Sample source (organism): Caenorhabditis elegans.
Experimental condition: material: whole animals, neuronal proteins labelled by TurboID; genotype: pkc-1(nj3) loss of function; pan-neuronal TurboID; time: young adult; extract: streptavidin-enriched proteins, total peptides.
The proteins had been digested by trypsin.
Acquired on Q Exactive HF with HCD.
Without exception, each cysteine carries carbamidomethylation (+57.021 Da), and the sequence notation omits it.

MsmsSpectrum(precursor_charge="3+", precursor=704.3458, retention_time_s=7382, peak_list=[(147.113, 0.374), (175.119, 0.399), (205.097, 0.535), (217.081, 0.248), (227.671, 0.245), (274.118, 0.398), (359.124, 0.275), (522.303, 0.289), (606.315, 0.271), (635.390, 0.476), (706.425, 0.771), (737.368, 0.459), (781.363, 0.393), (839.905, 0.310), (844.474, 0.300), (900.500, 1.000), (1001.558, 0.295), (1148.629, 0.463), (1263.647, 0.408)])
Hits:
  FGLDENTADFTGHALALYR, firm, 99%
PTMs: none
Monoisotopic mass: 2110.0120 Da
Precursor error: +1.7 ppm
Bonds covered: 10 of 18
Neutral mass: 2110.016 Da
Order taken from the database: F1-G2, L3-D4, E5-A8, G12-H13, A16-Y18
Ions assigned: 175.119 (y1+), 205.097 (b2+), 522.303 (y4+), 635.390 (y5+), 706.425 (y6+), 839.905 (y15++), 900.500 (y8+), 1001.558 (y9+), 1148.629 (y10+), 1263.647 (y11+)